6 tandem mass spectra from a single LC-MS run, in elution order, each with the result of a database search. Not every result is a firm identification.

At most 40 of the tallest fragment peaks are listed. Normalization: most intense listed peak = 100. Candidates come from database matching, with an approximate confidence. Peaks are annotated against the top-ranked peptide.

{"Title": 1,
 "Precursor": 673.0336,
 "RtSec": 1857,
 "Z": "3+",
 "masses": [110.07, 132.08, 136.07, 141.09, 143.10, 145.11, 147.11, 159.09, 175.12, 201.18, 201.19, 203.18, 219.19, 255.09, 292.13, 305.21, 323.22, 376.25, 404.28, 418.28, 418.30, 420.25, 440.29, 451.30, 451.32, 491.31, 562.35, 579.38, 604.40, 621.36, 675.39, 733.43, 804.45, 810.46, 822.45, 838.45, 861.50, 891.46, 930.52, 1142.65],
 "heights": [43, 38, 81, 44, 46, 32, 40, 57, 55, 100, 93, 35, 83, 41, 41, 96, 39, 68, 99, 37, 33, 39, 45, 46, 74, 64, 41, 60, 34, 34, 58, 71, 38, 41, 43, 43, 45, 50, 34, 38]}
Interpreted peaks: y1 +R 175.12, y8 891.46, b1 +[iTRAQ8plex]-D 420.25, cleaved tag 305.21
Likeliest peptide: [iTRAQ8plex]-DAIVGLPGVTGLSTEQR, toss-up, 60%

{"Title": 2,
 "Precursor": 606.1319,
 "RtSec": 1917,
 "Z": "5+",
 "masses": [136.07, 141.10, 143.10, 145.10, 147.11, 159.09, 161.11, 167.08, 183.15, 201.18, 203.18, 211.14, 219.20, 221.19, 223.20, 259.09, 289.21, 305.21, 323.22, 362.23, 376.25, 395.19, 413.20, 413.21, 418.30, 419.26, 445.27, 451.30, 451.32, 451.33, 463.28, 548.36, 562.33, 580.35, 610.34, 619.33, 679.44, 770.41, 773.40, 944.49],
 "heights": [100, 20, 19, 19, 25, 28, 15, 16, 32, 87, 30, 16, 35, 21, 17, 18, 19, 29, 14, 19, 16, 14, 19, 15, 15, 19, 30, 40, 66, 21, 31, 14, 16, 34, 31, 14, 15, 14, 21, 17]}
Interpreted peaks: y1 +K[iTRAQ8plex] 451.32, y2 +E 580.35, y3 +V 679.44, b1 +[iTRAQ8plex]-G 362.23, b2 +T 463.28, b3 +F 610.34, b4 +Y 773.40, b6 +GN 944.49, b8 2+ +YK[iTRAQ8plex] 770.41, b2-H2O 445.27, internal PLSD 413.20, imm Y 136.07, cleaved tag 305.21
Likeliest peptide: [iTRAQ8plex]-GTFYGNYK[iTRAQ8plex]PLSDIPSVVEK[iTRAQ8plex], very likely, 90%

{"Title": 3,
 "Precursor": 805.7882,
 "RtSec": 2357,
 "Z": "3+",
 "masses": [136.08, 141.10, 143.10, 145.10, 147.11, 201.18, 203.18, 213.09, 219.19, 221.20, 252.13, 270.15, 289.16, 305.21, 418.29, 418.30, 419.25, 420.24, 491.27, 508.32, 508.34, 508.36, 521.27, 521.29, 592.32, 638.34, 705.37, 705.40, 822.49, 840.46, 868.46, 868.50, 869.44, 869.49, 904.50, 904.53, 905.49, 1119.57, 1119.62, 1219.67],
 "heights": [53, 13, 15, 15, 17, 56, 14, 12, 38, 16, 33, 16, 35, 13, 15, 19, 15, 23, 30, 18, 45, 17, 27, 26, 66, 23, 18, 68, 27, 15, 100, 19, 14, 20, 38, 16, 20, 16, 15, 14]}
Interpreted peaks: y2 +GK[iTRAQ8plex] 508.34, y5 +SNI 822.49, b3 +[iTRAQ8plex]-TDA 592.32, b4 +I 705.40, b5 +Y 868.46, imm Y 136.08, cleaved tag 305.21
Likeliest peptide: [iTRAQ8plex]-TDAIYPATLETISNIGK[iTRAQ8plex], very likely, 90%

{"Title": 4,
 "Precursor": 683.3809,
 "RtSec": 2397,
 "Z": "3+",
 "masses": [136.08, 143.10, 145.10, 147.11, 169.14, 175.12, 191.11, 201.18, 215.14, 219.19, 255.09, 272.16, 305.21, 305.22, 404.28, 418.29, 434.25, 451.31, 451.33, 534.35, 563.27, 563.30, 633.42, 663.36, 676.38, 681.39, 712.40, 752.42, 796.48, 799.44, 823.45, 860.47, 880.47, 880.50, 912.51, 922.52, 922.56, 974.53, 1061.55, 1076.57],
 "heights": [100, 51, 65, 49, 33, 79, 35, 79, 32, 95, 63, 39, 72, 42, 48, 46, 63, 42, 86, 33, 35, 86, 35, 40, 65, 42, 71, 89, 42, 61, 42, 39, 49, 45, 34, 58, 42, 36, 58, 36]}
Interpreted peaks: y1 +R 175.12, y6 712.40, y7 +S 799.44, y8 +L 912.51, b5 752.42, b7 +IG 922.52, cleaved tag 305.21
Likeliest peptide: [iTRAQ8plex]-FGATAIGITLSPIQAQR, very likely, 90%

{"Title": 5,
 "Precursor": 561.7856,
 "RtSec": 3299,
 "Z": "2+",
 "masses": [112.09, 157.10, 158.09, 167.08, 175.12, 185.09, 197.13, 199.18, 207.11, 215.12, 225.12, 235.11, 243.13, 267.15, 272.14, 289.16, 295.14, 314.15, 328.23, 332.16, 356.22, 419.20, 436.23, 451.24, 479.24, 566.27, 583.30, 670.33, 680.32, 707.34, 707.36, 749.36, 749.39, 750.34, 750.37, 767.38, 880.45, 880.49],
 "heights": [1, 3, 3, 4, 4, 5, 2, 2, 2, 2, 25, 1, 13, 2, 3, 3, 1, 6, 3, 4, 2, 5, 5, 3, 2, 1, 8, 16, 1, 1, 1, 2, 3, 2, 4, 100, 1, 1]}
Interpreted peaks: y1 +R 175.12, y3 +GG 289.16, y4 +F 436.23, y5 +F 583.30, y6 +S 670.33, y7 +P 767.38, y8 +I 880.45, b2 +[Acetyl]-SL 243.13, b3 +I 356.22, y1-NH3 158.09, y2-NH3 215.12, y3-NH3 272.14, y4-NH3 419.20, y5-NH3 566.27, y7-H2O 749.36, y7-NH3 750.37, b2-H2O 225.12, a3 328.23, internal PS-CO 157.10, internal PS-H2O 167.08, internal PS 185.09, internal FF-CO 267.15, internal FF 295.14, internal PSF-H2O 314.15, internal PSF 332.16, imm R-NH3 112.09
Likeliest peptide: [Acetyl]-SLIPSFFGGR, near certain, 99%

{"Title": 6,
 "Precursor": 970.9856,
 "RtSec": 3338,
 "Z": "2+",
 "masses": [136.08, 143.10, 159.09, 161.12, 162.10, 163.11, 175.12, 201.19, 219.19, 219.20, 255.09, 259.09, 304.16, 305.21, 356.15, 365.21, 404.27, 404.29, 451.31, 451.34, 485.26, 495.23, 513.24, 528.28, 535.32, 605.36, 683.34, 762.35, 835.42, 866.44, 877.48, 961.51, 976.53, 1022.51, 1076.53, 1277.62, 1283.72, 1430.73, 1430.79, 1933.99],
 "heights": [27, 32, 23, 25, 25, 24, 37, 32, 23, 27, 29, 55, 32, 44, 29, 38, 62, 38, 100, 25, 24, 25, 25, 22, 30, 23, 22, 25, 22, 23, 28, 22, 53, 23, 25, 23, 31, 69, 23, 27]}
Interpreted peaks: y1 +R 175.12, y2 +E 304.16, y6 762.35, b1 +[iTRAQ8plex]-V 404.29, b2 +M 535.32, b5 +EAM 866.44, y4-NH3 513.24, b6-H2O 961.51, cleaved tag 305.21
Likeliest peptide: [iTRAQ8plex]-VMEAMIEAMTPEER, very likely, 90%

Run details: Species sampled: Arachis hypogaea. The sample: run type: fraction series; material: shell; extract: high-pH reversed-phase peptide fraction; itraq channels: mixed treatment conditions. The digestion used trypsin. Source instrument: TripleTOF 5600.